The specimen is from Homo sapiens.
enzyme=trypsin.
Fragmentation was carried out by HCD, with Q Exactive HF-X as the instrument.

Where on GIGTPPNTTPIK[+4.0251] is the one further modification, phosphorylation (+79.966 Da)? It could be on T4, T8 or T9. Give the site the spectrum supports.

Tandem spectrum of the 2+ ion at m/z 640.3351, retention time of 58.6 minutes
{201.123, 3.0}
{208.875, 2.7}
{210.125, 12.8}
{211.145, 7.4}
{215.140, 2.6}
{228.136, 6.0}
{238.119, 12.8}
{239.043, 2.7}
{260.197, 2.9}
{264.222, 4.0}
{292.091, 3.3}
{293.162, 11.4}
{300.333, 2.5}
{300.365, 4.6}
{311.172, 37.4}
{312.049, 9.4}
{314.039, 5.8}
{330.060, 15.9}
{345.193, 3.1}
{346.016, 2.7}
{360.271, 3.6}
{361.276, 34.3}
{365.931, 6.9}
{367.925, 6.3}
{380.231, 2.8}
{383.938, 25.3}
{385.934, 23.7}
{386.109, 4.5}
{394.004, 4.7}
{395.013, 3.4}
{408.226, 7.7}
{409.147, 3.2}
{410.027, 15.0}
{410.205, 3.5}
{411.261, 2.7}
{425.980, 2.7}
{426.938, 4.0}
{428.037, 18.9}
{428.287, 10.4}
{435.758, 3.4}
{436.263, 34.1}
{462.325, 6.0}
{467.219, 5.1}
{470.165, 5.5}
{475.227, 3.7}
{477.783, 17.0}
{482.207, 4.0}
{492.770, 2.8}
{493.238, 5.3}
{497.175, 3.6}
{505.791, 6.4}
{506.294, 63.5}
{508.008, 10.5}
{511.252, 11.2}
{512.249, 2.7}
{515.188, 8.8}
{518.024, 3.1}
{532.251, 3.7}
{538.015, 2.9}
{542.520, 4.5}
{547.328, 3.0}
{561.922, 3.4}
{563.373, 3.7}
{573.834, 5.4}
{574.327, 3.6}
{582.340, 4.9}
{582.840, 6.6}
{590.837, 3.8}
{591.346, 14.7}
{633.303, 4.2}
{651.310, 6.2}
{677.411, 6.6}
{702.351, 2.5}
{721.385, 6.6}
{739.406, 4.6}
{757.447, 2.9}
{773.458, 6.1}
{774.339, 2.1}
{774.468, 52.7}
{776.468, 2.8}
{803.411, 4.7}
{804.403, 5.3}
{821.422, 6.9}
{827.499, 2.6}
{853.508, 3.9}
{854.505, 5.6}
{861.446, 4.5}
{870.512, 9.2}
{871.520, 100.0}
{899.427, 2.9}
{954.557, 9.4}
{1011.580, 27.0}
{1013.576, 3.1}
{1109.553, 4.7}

The modification must be on T4, not on T8, to fit y(8)^2+ at 436.263, y(7) at 774.468 and y(8) at 871.520. T4, not T9, is consistent with y(8)^2+ at 436.263, y(7) at 774.468 and y(8) at 871.520. T4 is the site: GIGT[+79.9663]PPNTTPIK[+4.0251].

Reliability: 99%
Identified fragments: [(210.13, "b(3)-H2O"), (211.15, "internal PI"), (228.14, "b(3)"), (239.04, "internal GT[+79.9663]"), (264.22, "y(2)"), (311.17, "b(4)-H3PO4"), (361.28, "y(3)"), (408.23, "b(5)-H3PO4"), (409.15, "b(4)"), (410.21, "internal PPNT"), (436.26, "y(8)^2+"), (462.33, "y(4)"), (477.78, "y(9)-H3PO4^2+"), (506.29, "y(10)-H3PO4^2+"), (511.25, "internal PPNTT"), (563.37, "y(5)"), (591.35, "precursor-H3PO4^2+"), (677.41, "y(6)"), (757.45, "y(7)-NH3"), (774.47, "y(7)"), (821.42, "b(9)-H3PO4"), (853.51, "y(8)-H2O"), (854.51, "y(8)-NH3"), (871.52, "y(8)"), (954.56, "y(9)-H3PO4"), (1011.58, "y(10)-H3PO4"), (1109.55, "y(10)")]